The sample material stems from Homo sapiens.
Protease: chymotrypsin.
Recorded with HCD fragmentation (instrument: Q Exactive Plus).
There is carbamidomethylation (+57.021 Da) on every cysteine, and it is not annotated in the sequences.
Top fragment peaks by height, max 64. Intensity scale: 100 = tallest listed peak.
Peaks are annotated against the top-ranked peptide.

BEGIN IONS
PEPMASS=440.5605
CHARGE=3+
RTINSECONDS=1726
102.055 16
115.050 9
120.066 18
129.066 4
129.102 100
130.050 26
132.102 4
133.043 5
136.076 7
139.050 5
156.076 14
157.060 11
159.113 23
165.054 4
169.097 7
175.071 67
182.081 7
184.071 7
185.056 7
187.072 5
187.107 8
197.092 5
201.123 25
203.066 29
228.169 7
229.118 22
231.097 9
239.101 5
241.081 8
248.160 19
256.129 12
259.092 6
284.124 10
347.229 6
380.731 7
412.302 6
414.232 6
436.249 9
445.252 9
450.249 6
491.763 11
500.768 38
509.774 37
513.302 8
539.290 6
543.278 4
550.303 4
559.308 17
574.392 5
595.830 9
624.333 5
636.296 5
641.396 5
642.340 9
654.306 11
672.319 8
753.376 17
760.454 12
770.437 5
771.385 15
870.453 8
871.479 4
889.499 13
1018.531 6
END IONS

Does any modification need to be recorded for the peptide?
No modification to report.

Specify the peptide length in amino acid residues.
12 residues in total.

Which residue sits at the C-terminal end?
Residue: threonine (T).

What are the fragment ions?
* 120.066 = y1
* 248.160 = y2
* 347.229 = y3
* 574.392 = y5
* 760.454 = y7
* 380.731 = y7²⁺
* 889.499 = y8
* 445.252 = y8²⁺
* 1018.531 = y9
* 509.774 = y9²⁺
* 559.308 = y10²⁺
* 203.066 = b2
* 102.055 = y1-H2O
* 871.479 = y8-H2O
* 436.249 = y8-H2O²⁺
* 500.768 = y9-H2O²⁺
* 550.303 = y10-H2O²⁺
* 185.056 = b2-H2O
* 284.124 = b3-H2O
* 175.071 = a2
* 159.113 = int SV-CO
* 169.097 = int SV-H2O
* 187.072 = int EG
* 187.107 = int SV
* 201.123 = int VE-CO
* 228.169 = int KV
* 229.118 = int VE
* 231.097 = int EE-CO
* 241.081 = int EE-H2O
* 259.092 = int EE
* 414.232 = int GEKV

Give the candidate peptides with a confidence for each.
{"DSVEEGEKVVKT": "very strong"}

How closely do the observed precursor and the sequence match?
The calculated m/z is 440.5612, so the error is -1.5 ppm.